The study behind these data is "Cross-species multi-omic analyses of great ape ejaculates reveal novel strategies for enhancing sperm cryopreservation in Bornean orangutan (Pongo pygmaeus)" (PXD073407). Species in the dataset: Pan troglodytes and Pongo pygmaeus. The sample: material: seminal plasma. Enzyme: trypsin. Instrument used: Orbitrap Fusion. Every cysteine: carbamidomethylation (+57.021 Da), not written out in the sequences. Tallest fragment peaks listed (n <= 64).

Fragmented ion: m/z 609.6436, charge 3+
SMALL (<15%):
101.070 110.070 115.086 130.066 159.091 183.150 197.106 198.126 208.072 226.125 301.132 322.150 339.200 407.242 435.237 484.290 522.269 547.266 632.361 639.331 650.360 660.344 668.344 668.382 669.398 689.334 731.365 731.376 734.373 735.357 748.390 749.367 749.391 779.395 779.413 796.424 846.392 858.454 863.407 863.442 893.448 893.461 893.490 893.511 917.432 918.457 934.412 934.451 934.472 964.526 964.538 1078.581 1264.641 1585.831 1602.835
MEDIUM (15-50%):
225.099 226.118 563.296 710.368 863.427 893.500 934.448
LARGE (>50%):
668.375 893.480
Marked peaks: y7 at 748.390, y8-H2O at 858.454, b8-NH3 at 934.448, b13-H2O^2 at 710.368, imm(Q) at 101.070, imm(H) at 110.070
Peptide call: DQNHKQTVKMLGGSQR - 30%